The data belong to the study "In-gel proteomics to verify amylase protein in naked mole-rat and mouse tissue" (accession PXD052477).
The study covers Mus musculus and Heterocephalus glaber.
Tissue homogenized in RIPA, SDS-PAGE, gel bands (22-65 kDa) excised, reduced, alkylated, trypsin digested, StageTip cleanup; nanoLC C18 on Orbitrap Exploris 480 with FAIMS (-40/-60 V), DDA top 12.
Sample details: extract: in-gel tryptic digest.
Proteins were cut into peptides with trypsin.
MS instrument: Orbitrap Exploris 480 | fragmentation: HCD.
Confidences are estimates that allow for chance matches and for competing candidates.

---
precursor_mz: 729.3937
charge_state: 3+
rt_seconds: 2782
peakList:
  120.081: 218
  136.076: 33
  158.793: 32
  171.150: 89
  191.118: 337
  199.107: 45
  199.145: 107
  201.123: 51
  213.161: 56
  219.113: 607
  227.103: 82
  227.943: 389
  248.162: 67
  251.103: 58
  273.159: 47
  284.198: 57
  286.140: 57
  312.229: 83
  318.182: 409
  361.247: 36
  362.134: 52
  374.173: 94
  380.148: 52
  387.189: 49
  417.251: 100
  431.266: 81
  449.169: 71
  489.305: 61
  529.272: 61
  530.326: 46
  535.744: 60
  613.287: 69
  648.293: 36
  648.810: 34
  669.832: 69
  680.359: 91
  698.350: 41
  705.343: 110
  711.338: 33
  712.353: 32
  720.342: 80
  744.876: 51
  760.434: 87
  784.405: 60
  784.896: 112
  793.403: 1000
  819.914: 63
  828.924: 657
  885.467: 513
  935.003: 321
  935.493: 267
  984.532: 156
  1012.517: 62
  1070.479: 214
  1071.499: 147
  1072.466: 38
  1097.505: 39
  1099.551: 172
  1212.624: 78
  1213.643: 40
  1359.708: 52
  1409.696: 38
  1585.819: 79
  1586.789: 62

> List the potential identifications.
1. AFVVLAPEFLSHDRDQLTK (confidence 99%)

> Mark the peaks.
m/z 248.162: y2
m/z 361.247: y3
m/z 489.305: y4
m/z 760.434: y6
m/z 1012.517: y8
m/z 1099.551: y9
m/z 1212.624: y10
m/z 1359.708: y11
m/z 680.359: y11 2+
m/z 744.876: y12 2+
m/z 1585.819: y13
m/z 793.403: y13 2+
m/z 828.924: y14 2+
m/z 885.467: y15 2+
m/z 935.003: y16 2+
m/z 984.532: y17 2+
m/z 219.113: b2
m/z 318.182: b3
m/z 417.251: b4
m/z 784.405: y13-H2O 2+
m/z 784.896: y13-NH3 2+
m/z 819.914: y14-H2O 2+
m/z 191.118: a2
m/z 171.150: VV-CO internal
m/z 199.107: PE-CO internal
m/z 199.145: VV internal
m/z 201.123: LS internal
m/z 213.161: VL internal
m/z 227.103: PE internal
m/z 284.198: VLA internal
m/z 312.229: VVL internal
m/z 374.173: PEF internal
m/z 120.081: immonium F

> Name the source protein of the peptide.
Acyl-coenzyme A synthetase ACSM2, mitochondrial (Acsm2, Q8K0L3, Mus musculus), residues 508 to 526.

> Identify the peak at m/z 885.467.
What appears at m/z 885.467 is y15 2+, namely the last 15 residues (LAPEFLSHDRDQLTK), charge 2+.

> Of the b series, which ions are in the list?
b2, b3 and b4.